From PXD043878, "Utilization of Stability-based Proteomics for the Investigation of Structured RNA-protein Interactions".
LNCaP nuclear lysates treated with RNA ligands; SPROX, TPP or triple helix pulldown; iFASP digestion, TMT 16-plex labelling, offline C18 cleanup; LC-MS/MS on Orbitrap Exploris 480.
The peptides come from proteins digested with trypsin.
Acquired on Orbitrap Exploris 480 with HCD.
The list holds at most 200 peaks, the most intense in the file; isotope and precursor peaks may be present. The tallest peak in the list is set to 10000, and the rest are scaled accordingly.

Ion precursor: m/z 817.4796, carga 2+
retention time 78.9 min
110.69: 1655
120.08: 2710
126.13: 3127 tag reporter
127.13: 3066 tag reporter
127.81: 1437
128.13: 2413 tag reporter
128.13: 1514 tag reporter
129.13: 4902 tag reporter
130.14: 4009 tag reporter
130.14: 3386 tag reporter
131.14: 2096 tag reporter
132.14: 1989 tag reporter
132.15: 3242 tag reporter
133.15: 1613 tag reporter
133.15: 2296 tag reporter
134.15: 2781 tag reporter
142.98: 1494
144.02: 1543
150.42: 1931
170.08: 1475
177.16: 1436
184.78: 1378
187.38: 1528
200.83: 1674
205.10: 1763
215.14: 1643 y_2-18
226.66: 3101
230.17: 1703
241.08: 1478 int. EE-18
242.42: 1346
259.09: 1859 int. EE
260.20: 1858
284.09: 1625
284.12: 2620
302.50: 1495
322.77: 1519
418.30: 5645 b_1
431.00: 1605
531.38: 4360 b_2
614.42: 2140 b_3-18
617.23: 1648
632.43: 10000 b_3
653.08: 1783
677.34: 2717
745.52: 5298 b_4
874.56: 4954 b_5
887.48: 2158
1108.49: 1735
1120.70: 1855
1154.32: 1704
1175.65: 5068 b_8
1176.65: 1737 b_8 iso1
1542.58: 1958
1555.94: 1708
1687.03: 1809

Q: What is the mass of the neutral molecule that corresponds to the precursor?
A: Subtract 1.00728 from the m/z and multiply the result by 2: 1632.945 Da.

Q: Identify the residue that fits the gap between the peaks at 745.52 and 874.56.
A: The residue matching the gap of 129.04 is glutamate (E), residue mass 129.04.

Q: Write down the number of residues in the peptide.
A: Number of residues: 12.

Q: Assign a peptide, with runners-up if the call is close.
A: [+304.2071]-IITLEEGDIILT
Confidence in the match: high, 99%

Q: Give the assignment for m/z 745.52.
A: The peak at m/z 745.52 comes from b_4, that is, the first 4 residues (IITL), charge 1+.

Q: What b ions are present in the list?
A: b1, b2, b3, b4, b5 and b8.

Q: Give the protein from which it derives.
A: Oxaloacetate tautomerase FAHD1, mitochondrial (FAHD1, Q6P587), residues 176 to 187.

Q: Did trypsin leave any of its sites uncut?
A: No, none.